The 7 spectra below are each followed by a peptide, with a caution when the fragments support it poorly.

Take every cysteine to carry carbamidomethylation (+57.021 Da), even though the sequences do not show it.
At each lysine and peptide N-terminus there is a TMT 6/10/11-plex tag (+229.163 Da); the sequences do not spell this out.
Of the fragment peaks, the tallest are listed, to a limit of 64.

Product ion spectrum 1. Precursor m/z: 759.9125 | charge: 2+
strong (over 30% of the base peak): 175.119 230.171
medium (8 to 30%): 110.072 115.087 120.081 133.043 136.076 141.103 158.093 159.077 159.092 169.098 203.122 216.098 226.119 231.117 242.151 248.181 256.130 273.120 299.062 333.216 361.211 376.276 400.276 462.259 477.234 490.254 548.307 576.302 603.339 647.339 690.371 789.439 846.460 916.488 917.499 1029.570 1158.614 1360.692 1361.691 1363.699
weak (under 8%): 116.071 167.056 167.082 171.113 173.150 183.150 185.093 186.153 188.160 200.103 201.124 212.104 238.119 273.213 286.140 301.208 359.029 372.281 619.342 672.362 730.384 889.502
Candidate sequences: {"MELSVGAIQAN[Deamidated]R": "highly likely"}
Peak assignments: intact tag (230.171); y1 (175.119); b2 (490.254); b7 (917.499); b6 (846.460); b4 (690.371); b1 (361.211); a1 (333.216); y10 (1029.570); b3 (603.339); y1-NH3 (158.093); y2-NH3 (273.120); a2 (462.259); y9 (916.488); GAI internal (242.151); b5 (789.439); y7 (730.384); b4-H2O (672.362); a7 (889.502)

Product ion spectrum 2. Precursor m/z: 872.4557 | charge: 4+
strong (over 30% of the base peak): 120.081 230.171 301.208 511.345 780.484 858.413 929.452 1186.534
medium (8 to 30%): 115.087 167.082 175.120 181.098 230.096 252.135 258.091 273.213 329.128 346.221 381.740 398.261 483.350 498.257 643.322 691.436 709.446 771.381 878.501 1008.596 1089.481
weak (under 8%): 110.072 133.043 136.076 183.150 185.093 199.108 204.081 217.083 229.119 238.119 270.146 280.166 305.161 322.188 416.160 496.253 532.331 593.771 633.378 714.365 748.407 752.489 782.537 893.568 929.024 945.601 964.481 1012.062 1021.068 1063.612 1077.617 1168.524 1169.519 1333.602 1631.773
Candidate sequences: {"APIPTALDTN[Deamidated]SSKTPSLFPCASGAFSSFR": "highly likely"}
Peak assignments: b3 (511.345); y11 (1186.534); intact tag (230.171); b1 (301.208); y9 (929.452); y8 (858.413); b6 (780.484); F immonium (120.081); y10 (1089.481); a3 (483.350); PC internal (258.091); y7 (771.381); PC-CO internal (230.096); b2 (398.261); a1 (273.213); b5 (709.446); b5-H2O (691.436); PT-H2O internal (181.098); y1 (175.120); PS-H2O internal (167.082); PCA internal (329.128); y5 (643.322); b8 (1008.596); PTA-H2O internal (252.135); PTALD internal (498.257); b13²⁺ (878.501); b16²⁺ (1021.068); b7 (893.568); y4 (496.253); PT internal (199.108); SSKT internal (633.378); b14²⁺ (929.024); y11²⁺ (593.771); PS internal (185.093); y11-H2O M+1 (1169.519); PTA internal (270.146); a6 (752.489); b17²⁺ (1077.617); y6 (714.365); C(cam) immonium (133.043); y2-NH3 (305.161); SSK internal (532.331); DT internal (217.083); y12 (1333.602); b16-H2O²⁺ (1012.062); PCAS internal (416.160); y11-H2O (1168.524); y2 (322.188); LD internal (229.119)

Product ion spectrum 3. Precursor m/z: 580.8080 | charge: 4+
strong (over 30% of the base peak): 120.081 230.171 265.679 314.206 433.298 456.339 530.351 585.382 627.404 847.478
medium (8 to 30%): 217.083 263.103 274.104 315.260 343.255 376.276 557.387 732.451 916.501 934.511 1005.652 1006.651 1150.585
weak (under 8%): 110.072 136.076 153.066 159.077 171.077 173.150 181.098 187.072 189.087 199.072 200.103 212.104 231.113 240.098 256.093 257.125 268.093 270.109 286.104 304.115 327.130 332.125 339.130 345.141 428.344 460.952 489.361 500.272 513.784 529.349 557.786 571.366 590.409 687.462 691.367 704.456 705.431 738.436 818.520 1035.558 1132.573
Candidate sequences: {"LLEFDSTN[Deamidated]ASEGAQPPGK": "highly likely"}
Peak assignments: y3 (530.351); y4 (627.404); b3 (585.382); b5 (847.478); y4²⁺ (314.206); y3²⁺ (265.679); F immonium (120.081); y2 (433.298); b2 (456.339); intact tag (230.171); b1 (343.255); b4 (732.451); y1 (376.276); N[Deamidated]AS internal (274.104); TN[Deamidated] internal (217.083); b6-H2O (916.501); FD internal (263.103); b6 (934.511); b8 (1150.585); a1 (315.260); a3 (557.387); ST-H2O internal (171.077); N[Deamidated]AS-H2O internal (256.093); y5-NH3 (738.436); N[Deamidated]A internal (187.072); AS internal (159.077); DST-H2O internal (286.104); TN[Deamidated]-H2O internal (199.072); ST internal (189.087); ASEG internal (345.141); GAQ internal (257.125); a4 (704.456); a2 (428.344); AQ internal (200.103); b8-H2O (1132.573); DST internal (304.115); b7 (1035.558)

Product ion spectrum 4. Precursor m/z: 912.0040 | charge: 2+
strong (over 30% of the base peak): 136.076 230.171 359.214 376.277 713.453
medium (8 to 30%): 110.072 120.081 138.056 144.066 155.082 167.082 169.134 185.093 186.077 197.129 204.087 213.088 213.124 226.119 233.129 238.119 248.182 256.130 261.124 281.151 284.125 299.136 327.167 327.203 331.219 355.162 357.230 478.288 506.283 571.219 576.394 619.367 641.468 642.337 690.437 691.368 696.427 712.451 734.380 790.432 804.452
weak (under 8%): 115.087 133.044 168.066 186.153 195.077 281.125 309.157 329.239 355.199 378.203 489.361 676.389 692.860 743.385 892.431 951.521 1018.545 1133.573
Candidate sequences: {"EFLGNLDN[Deamidated]NSLK": "highly likely"}
Peak assignments: intact tag (230.171); b1 (359.214); y1 (376.277); b2 (506.283); F immonium (120.081); a1 (331.219); b3 (619.367); a2 (478.288); b5 (790.432); y4 (690.437); y3 (576.394); y2 (489.361); b4 (676.389); b8 (1133.573); b7 (1018.545)

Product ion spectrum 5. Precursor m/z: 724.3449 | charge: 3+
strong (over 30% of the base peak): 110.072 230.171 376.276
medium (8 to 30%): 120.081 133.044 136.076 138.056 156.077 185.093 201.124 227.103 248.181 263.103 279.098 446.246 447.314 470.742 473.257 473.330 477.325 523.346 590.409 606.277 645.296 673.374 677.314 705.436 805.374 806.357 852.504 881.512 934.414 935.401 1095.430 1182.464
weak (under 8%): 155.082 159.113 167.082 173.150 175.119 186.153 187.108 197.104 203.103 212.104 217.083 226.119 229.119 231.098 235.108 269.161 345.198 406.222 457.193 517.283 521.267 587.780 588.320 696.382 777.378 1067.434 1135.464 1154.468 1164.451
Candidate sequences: {"DTCAQ[Deamidated]ECSHFN[Deamidated]LTK": "almost certain"}
Peak assignments: H immonium (110.072); intact tag (230.171); y1 (376.276); y4 (705.436); y5 (852.504); F immonium (120.081); y2 (477.325); y3 (590.409); b4 (677.314); b3 (606.277); C(cam) immonium (133.044); b8 (1182.464); b6 (935.401); b2 (446.246); b5 (806.357); b7 (1095.430); N[Deamidated]L-CO internal (201.124); FN[Deamidated] internal (263.103); b1 (345.198); b8-H2O (1164.451); a8 (1154.468); a7 (1067.434); N[Deamidated]L internal (229.119); FN[Deamidated]-CO internal (235.108)

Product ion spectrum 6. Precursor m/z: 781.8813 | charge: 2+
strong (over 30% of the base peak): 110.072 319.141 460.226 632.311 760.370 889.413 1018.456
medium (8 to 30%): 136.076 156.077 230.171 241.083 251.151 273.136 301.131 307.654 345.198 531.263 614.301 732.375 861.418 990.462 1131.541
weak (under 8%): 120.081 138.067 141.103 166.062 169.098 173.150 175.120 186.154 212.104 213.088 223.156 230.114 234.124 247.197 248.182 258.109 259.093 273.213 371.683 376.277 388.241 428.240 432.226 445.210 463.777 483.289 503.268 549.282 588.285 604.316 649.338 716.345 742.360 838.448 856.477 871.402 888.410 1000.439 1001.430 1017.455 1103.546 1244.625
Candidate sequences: {"DDGDLLCLQQ[Deamidated]R": "more likely than not", "DDGDLLCLQ[Deamidated]QR": "less likely"}
Too few site-determining ions to place the modification firmly.
Peak assignments for the leading candidate: b7 (1018.456); b2 (460.226); intact tag (230.171); b8 (1131.541); b1 (345.198); y9 (1103.546); y1 (175.120); b7-H2O M+1 (1001.430); b7-H2O (1000.439); y3 (432.226)

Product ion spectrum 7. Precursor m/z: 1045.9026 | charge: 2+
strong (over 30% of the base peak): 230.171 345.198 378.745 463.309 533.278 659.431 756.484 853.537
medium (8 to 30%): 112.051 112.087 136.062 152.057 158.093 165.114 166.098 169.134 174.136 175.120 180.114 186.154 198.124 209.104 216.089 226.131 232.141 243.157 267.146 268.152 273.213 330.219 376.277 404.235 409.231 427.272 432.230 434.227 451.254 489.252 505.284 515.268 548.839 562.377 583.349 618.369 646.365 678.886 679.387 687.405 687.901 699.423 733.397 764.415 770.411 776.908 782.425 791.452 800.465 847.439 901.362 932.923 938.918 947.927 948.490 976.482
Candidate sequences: {"DSTISNESS[Phospho]QSCSS[Phospho]GR": "less likely", "DSTISNES[Phospho]SQSCSS[Phospho]GR": "less likely", "DSTISNESSQS[Phospho]CSS[Phospho]GR": "less likely", "DSTISNESSQSCS[Phospho]S[Phospho]GR": "less likely"}
Too few site-determining ions to place the modification firmly.
Peak assignments for the leading candidate: intact tag (230.171); b3 (533.278); b1 (345.198); b4 (646.365); b2 (432.230); b6 (847.439); a3 (505.284); b7 (976.482); b5 (733.397); y2 (232.141); R-NH3 immonium (112.087); a7 (948.490); a4 (618.369); y1 (175.120); a2 (404.235); y1-NH3 (158.093); b3-H2O (515.268)

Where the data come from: Organism(s): Mus musculus. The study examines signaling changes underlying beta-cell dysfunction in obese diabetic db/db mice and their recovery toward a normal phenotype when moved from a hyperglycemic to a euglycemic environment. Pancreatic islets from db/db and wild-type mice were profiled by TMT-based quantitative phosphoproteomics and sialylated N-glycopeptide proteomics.